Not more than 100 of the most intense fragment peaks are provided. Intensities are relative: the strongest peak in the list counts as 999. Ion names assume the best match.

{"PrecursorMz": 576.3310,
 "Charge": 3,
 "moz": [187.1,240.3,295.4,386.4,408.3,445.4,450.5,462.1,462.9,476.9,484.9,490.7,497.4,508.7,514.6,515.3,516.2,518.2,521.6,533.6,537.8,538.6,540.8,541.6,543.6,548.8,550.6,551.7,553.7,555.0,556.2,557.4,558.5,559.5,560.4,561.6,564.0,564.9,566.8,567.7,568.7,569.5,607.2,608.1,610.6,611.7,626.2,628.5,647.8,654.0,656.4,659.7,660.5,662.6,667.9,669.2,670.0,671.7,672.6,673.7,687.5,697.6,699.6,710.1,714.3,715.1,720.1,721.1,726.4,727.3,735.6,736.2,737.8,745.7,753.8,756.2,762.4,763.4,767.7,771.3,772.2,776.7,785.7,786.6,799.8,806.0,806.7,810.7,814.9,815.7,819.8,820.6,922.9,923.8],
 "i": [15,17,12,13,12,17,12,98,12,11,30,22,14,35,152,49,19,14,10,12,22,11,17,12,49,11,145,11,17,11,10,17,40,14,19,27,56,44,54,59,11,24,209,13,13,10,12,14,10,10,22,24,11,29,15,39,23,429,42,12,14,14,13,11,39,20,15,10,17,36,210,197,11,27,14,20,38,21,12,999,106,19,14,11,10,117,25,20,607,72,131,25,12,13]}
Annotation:
  671.7 y12++
  735.6 y13++
  771.3 y14++
  814.9 y15++
  514.6 y14+++ or y9++
  550.6 y10++ or b11++
  607.2 y11++ or b12++
Candidates, best first:
1. VSAQEIAEATVLALRR	0.99
Monoisotopic mass: 1725.9737 Da | Precursor mass error: -1.5 ppm | Backbone bonds with an ion: 4 of 15 | Taxon: Selaginella moellendorffii | Order not shown by the fragments: E5-R16

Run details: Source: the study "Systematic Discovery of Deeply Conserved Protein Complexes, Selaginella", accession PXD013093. The sample was taken from Selaginella moellendorffii. Sample conditions: run type: fraction series; material: green tissue; extract: native protein extract, size exclusion chromatography; fraction: SEC fraction 20. Proteins were proteolysed with trypsin. Data acquired on Orbitrap Fusion Lumos. The fragment scans are low resolution (about ±0.5 m/z).